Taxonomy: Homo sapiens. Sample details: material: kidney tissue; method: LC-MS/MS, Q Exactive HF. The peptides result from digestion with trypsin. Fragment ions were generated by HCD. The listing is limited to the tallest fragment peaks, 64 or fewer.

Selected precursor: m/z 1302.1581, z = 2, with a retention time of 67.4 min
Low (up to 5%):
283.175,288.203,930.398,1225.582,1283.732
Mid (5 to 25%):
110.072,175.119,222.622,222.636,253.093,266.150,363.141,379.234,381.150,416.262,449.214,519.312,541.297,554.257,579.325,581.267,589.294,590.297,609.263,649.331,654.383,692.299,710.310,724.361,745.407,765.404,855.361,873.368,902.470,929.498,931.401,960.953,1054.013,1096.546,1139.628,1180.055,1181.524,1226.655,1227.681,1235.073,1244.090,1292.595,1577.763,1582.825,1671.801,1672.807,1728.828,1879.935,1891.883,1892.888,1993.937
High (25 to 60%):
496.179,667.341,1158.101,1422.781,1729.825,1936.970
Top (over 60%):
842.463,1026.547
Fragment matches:
- int. PPA, 266.150
- int. PPAL, 379.234
- y(5), 519.312
- b(6), 554.257
- b(7)-H2O, 649.331
- b(7), 667.341
- b(8), 724.361
- y(7), 745.407
- y(8), 842.463
- y(9), 929.498
- y(10), 1026.547
- y(11), 1139.628
- y(23)++, 1158.101
- b(12), 1181.524
- y(12), 1226.655
- y(14), 1422.781
- b(16), 1577.763
- y(15), 1582.825
- y(18), 1879.935
- y(19), 1936.970
Interpretation: SNSPPALGPEAC[Carbamidomethyl]PVSLPSPPEASTLK
Match confidence: 99%
Calculated mass: 2602.2949 Da
Intensity explained: 45%
Backbone bonds with an ion: 13 of 25
Species: Homo sapiens
Further peaks fit a co-eluting peptide: DQHDLTYGPFTTEGHHWYQLR, charge 2, m/z 1301.10; its peaks: y(1) 175.119, y(2) 288.203, b(3) 381.150, y(3) 416.262, b(4) 496.179, y(4) 579.325, b(5) 609.263, b(6) 710.310, y(5) 765.404, b(7) 873.368, b(8) 930.398, y(8) 1096.546, y(9) 1225.582, y(13) 1671.801, y(14) 1728.828, y(15) 1891.883